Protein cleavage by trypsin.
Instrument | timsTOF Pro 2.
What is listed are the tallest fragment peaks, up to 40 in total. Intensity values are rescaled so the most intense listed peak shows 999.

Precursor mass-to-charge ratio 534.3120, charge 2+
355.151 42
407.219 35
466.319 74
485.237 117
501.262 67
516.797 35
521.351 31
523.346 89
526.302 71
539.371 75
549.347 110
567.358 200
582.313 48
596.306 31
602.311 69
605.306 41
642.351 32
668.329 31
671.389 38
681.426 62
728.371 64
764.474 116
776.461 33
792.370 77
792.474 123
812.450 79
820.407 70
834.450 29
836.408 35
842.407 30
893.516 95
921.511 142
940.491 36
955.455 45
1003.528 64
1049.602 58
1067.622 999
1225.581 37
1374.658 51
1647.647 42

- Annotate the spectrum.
  y4 = 501.262 | y5 +T = 602.311 | y7 +PL = 812.450 | b4 = 466.319 | b5 +T = 567.358 | b7 +PQ = 792.474 | b8 +E = 921.511 | y8-18 = 893.516 | b5-18 = 549.347 | a7 = 764.474 | parent = 1067.622

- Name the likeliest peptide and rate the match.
  RVPLTPQEK
Estimated probability: 99%

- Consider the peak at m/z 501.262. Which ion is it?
  Peak at m/z 501.262, assigned y4: the last 4 residues (PQEK), charge 1+.

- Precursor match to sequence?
  The mass error is -3.8 ppm, as the calculated m/z is 534.3140.

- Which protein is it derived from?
  N-acetylgalactosaminyltransferase 7 (GALNT7, Q86SF2), residues 364 to 372.